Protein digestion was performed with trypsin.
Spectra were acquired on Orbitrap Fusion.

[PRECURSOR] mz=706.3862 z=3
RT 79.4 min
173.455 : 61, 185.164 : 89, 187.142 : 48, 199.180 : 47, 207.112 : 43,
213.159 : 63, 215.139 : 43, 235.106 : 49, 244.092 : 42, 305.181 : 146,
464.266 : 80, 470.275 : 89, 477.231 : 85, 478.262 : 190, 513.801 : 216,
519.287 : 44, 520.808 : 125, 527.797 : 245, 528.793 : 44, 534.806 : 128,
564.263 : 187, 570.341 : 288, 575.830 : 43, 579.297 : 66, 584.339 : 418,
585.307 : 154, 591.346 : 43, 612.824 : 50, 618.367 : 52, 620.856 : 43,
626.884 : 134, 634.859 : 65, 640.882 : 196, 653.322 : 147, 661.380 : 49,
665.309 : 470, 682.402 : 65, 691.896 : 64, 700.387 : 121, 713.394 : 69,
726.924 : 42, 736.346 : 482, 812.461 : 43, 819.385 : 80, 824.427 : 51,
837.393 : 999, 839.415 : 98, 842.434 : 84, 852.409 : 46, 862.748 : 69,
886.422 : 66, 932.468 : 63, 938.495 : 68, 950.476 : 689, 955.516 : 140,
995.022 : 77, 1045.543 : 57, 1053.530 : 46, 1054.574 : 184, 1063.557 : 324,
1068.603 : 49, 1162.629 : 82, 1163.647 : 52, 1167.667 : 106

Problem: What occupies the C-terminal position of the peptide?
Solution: K = lysine.

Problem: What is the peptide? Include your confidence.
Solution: KNQVDKEIVILTATSGDTGK
Est. probability: 99%
Next best: none

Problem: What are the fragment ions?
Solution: 305.18 y3 | 477.23 y5 | 564.26 y6 | 665.31 y7 | 736.35 y8 | 837.39 y9 | 950.48 y10 | 1063.56 y11 | 1162.63 y12 | 995.02 y19 2+ | 470.28 b4 | 713.39 b6 | 842.43 b7 | 955.52 b8 | 478.26 b8 2+ | 527.80 b9 2+ | 1167.67 b10 | 584.34 b10 2+ | 640.88 b11 2+ | 726.92 b13 2+ | 819.39 y9-H2O | 932.47 y10-H2O | 1045.54 y11-H2O | 824.43 b7-H2O | 938.50 b8-NH3 | 519.29 b9-NH3 2+ | 575.83 b10-NH3 2+ | 682.40 b12-H2O 2+ | 700.39 precursor-H2O 3+ | 185.16 IV-CO internal | 187.14 LT-CO internal | 213.16 IV internal | 215.14 LT internal

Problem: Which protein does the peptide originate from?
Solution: Threonine synthase (ABID13_004020, A0ABV2G243, Enterocloster citroniae), residues 129 to 148 (shared; other genes: 2).

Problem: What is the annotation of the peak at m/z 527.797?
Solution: m/z 527.797 = b9 2+; the first 9 residues (KNQVDKEIV), charge 2+.

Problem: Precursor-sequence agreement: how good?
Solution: The calculated value is m/z 706.3865, and the resulting error is -0.4 ppm.

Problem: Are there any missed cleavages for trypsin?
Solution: missed=2; after K1 and K6.